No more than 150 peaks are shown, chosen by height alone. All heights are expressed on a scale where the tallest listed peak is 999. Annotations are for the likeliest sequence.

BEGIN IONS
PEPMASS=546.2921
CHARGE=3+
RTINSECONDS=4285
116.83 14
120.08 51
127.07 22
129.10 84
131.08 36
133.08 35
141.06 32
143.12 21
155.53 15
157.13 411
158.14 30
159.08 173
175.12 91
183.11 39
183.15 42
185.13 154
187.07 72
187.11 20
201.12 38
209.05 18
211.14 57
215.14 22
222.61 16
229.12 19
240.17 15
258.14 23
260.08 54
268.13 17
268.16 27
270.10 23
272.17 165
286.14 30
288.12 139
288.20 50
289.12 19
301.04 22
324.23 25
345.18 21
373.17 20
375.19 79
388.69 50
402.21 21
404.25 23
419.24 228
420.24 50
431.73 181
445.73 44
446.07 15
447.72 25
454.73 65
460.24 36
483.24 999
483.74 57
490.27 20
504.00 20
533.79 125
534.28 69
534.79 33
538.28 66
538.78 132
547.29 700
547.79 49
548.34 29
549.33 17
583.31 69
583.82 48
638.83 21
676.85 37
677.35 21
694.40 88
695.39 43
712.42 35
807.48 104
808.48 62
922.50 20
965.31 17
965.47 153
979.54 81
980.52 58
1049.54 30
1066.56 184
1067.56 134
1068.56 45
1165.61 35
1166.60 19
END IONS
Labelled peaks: 120.08 F immonium; 157.13 a2; 158.14 a2 isotope; 175.12 y1; 185.13 b2; 260.08 int. SGD; 268.13 int. GEV-H2O; 268.16 b3-H2O; 270.10 int. TGE-H2O; 286.14 int. GEV; 288.12 int. TGE; 289.12 int. TGE isotope; 373.17 int. GEVS; 402.21 y3-NH3; 404.25 y6++; 419.24 y3; 420.24 y3 isotope; 490.27 y8++; 533.79 y9++; 583.31 y10++; 583.82 y10++ isotope; 638.83 y11-H2O++; 694.40 y5; 807.48 y6; 922.50 y7; 979.54 y8; 1049.54 y9-NH3; 1066.56 y9; 1067.56 y9 isotope; 1068.56 y9 2nd isotope; 1165.61 y10
Call: ALTGEVSGDLFKPFR
Certainty: 99%
Modified residues: none
Molecular formula: C75H117N19O22
Bond coverage: 9 of 14
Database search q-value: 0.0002
Protein's organism: Nitrospira moscoviensis
Precursor neutral mass: 1635.854 Da

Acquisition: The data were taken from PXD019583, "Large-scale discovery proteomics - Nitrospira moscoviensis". Sample organism: Nitrospira moscoviensis. Sample details: run type: fraction series; strain: M-1; genome: NZ_CP011801.1; material: cells; medium: NOB mineral salts medium with nitrite; setting: membrane bioreactor, steady state; extract: soluble protein fraction, high pH reversed-phase fractionated; fraction: high pH fraction 7. Protease: trypsin. Measured on Q Exactive.